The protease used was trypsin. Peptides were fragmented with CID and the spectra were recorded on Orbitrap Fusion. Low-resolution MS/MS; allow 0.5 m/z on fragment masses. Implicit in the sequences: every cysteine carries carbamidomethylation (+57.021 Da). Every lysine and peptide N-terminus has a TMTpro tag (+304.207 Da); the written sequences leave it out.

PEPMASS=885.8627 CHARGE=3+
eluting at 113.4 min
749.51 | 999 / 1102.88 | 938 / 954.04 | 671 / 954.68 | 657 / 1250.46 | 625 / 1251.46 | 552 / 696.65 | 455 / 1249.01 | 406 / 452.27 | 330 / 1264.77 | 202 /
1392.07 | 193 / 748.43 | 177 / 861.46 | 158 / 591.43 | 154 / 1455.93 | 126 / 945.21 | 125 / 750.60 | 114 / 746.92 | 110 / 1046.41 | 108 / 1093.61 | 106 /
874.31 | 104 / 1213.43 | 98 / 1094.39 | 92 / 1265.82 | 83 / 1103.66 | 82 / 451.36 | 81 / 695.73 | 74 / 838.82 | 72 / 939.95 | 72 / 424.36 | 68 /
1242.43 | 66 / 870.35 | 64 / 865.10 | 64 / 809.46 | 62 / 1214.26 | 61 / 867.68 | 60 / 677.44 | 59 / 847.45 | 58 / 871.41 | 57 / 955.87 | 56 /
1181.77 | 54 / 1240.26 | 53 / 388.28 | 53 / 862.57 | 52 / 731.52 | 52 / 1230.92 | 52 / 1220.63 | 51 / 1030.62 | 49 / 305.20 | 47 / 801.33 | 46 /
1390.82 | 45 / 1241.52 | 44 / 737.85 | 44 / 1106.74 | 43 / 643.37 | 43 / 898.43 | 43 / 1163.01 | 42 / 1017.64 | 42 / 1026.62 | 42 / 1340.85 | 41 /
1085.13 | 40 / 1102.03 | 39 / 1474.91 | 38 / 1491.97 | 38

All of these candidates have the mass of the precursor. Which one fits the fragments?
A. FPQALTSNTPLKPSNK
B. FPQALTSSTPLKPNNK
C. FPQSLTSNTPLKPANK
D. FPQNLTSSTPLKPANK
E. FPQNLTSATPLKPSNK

A
Totals of matched b and y ions: 19 for A, 11 for B, 5 for C, 5 for D and 14 for E.

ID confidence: 99%
Peak identities:
451.36  y(1)
749.51  y(4)
1181.77  y(5)
591.43  y(5)++
1392.07  y(7)
696.65  y(7)++
746.92  y(8)++
847.45  y(10)++
954.68  y(12)++
1102.88  y(15)++
452.27  b(1)
677.44  b(3)
748.43  b(4)
861.46  b(5)
1264.77  b(9)
954.04  b(12)++
1046.41  b(14)++
945.21  b(12)-H2O++
424.36  a(1)
750.60  y(4) iso1
862.57  b(5) iso1
1265.82  b(9) iso1